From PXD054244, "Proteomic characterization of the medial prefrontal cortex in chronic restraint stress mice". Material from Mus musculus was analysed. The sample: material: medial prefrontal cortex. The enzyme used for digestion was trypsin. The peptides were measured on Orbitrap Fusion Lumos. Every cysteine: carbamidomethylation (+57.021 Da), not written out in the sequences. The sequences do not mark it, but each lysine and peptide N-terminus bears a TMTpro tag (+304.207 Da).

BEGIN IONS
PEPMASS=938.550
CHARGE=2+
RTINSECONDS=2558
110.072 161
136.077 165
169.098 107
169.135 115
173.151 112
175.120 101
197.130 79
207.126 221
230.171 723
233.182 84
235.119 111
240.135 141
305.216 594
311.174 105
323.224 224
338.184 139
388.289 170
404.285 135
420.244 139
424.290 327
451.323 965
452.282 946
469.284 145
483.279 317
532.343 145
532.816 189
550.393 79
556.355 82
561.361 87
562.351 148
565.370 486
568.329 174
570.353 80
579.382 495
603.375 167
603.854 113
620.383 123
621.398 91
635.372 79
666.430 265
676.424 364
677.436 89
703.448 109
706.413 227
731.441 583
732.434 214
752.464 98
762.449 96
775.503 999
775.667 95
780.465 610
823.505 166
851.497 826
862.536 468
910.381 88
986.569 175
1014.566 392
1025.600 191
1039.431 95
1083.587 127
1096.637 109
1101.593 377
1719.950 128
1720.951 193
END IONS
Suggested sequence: FLTNAYSPVQK (confidence 0.99)
Molecular formula: C75[13C]14H140N16[15N]4O23
Explained intensity: 56%
Bond coverage: 8 of 10
Protein match: PiggyBac transposable element-derived protein 5 (Pgbd5, D3YZI9)
Location: 413-423
Neutral mass: 1875.085 Da
Residues the ladder does not order: T3-N4, P8-V9
Peak annotations:
mz,ion
775.503,y4
451.323,y1
452.282,b1
851.497,b5
780.465,b4
305.216,intact tag
579.382,y2
565.370,b2
862.536,y5
1014.566,b6
1101.593,b7
424.290,a1
1025.600,y6
986.569,a6
823.505,a5
136.077,imm(Y)
562.351,y2-NH3
1083.587,b7-H2O
169.135,int(PV-CO)
1096.637,y7
752.464,a4
762.449,b4-H2O
197.130,int(PV)